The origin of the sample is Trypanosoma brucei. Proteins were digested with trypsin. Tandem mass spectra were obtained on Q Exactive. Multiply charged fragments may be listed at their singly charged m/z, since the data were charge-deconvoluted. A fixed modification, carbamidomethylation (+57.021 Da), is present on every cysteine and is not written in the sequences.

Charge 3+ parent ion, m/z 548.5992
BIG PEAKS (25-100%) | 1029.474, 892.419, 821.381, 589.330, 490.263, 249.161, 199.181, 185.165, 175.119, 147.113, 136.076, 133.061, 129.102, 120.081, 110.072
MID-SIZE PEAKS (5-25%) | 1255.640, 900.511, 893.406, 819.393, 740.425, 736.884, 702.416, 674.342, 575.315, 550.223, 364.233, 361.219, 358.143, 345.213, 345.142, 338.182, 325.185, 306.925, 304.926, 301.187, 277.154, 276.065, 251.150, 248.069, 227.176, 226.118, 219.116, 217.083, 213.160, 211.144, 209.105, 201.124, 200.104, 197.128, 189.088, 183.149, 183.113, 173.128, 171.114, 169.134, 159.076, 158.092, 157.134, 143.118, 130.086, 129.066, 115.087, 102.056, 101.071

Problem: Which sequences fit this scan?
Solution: DCILLHAPQEEYR, probability 99%

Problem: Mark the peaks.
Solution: {"175.12": "y1", "338.18": "y2", "821.38": "y6", "892.42": "y7", "1029.47": "y8", "1255.64": "y10", "276.07": "b2", "158.09": "y1-NH3", "248.07": "a2", "364.23": "int LLH", "101.07": "immonium Q", "102.06": "immonium E", "110.07": "immonium H", "136.08": "immonium Y"}

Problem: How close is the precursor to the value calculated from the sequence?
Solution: theoretical_mz=548.5997; error=-1.0 ppm.